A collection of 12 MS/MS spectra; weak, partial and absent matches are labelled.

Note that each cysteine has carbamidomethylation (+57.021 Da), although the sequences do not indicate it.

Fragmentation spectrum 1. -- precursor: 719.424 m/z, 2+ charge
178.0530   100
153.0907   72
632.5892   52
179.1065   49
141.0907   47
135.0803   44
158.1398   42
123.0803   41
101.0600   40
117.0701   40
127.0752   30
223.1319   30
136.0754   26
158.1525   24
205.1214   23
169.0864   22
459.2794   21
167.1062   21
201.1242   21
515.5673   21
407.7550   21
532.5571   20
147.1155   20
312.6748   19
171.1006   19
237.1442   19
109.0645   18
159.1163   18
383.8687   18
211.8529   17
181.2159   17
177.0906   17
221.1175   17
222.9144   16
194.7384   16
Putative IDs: not identified
Neutral mass: 1436.833 Da

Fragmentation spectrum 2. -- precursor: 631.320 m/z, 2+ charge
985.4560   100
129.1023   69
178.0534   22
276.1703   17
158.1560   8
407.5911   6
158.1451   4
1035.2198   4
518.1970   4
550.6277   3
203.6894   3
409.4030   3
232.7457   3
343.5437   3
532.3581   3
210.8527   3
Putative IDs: no peptide assigned
Neutral mass: 1260.625 Da

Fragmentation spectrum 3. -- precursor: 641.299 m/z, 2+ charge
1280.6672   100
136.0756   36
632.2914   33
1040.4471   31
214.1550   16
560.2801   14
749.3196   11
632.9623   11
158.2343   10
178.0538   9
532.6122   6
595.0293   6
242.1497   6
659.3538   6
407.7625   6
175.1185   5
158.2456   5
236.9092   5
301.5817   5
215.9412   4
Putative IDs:
* QLYQCDAIDR (60%)
Neutral mass: 1280.583 Da
Peak annotations: 136.0756 [immonium Y] | 632.2914 [precursor-H2O++] | 1040.4471 [y8+] | 214.1550 [a2+] | 749.3196 [y6+] | 242.1497 [b2+] | 175.1185 [y1+]

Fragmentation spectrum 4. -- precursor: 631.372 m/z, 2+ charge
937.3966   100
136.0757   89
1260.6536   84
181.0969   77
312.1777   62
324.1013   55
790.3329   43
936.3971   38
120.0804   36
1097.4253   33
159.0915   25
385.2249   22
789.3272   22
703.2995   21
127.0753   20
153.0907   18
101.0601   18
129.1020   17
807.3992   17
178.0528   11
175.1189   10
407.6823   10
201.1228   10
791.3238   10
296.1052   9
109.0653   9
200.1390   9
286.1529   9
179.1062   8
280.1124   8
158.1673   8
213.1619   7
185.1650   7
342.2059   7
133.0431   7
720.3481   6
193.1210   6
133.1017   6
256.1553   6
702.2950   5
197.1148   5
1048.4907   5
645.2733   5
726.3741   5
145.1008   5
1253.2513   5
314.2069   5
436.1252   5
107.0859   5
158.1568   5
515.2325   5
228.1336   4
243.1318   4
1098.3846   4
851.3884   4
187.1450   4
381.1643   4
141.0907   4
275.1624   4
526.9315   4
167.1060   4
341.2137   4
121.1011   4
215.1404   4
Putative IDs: no reliable match
Neutral mass: 1260.729 Da

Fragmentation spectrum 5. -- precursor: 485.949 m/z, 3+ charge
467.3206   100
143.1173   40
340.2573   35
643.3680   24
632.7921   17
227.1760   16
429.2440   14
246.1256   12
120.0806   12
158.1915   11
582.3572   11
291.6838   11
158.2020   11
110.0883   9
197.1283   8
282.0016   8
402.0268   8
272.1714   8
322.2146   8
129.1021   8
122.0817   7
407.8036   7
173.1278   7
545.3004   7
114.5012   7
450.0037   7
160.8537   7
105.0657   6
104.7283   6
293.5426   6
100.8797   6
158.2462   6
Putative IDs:
* GLPDAHLGLPPGLAK (45%)
Neutral mass: 1454.825 Da
Peak annotations: 143.1173 [a2+] | 643.3680 [y13++] | 429.2440 [y13+++] | 582.3572 [y6+] | 291.6838 [y6++] | 129.1021 [y1-H2O+]

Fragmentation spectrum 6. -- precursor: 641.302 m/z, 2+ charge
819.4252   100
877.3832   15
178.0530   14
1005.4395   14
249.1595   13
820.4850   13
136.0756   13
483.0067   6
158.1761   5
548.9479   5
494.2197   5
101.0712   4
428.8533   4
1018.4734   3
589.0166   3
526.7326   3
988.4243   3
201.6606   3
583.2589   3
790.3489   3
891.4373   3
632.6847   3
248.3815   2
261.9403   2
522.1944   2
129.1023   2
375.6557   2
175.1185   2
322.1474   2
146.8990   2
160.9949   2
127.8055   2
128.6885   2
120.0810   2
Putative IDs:
* YLQSNSNNWR (85%)
Bonds covered: 4 of 9; From protein: E3 ubiquitin-protein ligase HUWE1 (HUWE1, Q7Z6Z7); Neutral mass: 1280.589 Da
Peak annotations: 877.3832 [y7+] | 1005.4395 [y8+] | 249.1595 [a2+] | 136.0756 [immonium Y] | 494.2197 [y8-H2O++] | 101.0712 [immonium Q] | 988.4243 [y8-NH3+] | 790.3489 [y6+] | 175.1185 [y1+]

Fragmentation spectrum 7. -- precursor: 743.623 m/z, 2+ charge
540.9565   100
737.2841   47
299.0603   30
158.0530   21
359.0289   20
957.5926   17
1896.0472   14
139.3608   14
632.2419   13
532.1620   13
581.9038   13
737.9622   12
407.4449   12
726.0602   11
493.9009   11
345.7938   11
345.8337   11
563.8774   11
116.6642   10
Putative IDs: unidentified
Neutral mass: 1485.231 Da

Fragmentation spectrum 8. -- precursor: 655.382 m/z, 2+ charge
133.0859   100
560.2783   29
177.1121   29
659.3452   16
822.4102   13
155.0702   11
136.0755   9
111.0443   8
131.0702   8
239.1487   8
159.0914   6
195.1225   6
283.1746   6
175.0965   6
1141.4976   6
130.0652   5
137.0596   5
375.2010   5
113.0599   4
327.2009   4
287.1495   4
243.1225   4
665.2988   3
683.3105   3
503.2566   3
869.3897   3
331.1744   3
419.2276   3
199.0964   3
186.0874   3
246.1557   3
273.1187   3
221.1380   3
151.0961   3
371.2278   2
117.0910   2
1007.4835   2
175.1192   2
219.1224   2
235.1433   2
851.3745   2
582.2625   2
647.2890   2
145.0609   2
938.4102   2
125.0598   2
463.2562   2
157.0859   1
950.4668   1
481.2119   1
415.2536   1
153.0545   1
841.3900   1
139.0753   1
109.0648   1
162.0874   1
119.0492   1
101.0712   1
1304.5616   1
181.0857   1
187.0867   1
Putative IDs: unidentified
Neutral mass: 1308.749 Da

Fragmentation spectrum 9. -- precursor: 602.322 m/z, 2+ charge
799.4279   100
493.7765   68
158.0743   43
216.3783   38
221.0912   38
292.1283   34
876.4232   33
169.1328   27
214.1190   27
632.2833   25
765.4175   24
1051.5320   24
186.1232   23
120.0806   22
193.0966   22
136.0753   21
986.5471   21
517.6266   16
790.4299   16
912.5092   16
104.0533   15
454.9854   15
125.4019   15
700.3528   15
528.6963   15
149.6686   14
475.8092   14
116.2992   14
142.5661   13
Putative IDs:
* GYAIGNAPELAK (70%)
Neutral mass: 1202.629 Da
Peak annotations: 799.4279 [y8+] | 221.0912 [b2+] | 292.1283 [b3+] | 193.0966 [a2+] | 136.0753 [immonium Y] | 912.5092 [y9+]

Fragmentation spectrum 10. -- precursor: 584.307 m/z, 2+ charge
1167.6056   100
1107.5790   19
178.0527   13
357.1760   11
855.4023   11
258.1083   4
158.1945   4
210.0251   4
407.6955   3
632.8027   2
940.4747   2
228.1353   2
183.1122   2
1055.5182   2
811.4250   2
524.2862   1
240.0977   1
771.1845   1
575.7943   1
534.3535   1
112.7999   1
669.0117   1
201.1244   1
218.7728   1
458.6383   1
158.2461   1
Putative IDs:
* LNESVMVFTK (35%)
Neutral mass: 1166.599 Da
Peak annotations: 1167.6056 [precursor+] | 357.1760 [b3+] | 940.4747 [y8+] | 228.1353 [b2+] | 811.4250 [y7+] | 575.7943 [precursor-NH3++]

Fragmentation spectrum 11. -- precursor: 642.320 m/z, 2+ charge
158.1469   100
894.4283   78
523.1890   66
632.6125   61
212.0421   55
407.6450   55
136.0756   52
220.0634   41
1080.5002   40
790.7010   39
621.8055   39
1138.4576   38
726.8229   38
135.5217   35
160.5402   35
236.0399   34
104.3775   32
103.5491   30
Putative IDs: no peptide assigned
Neutral mass: 1282.625 Da

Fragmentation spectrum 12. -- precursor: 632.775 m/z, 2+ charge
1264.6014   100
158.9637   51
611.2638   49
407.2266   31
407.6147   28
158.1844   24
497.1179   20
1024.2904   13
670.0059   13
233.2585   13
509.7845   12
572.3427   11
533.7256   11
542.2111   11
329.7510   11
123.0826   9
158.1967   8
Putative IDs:
* NENSPEMCRK (30%)
Neutral mass: 1263.535 Da
Peak annotations: 542.2111 [b5+]

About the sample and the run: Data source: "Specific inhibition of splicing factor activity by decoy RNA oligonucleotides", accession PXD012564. Taxonomy: Homo sapiens. The digestion used trypsin. Data were collected on Q Exactive. Where isotope peaks gave a fragment's charge, it was converted to its singly charged m/z.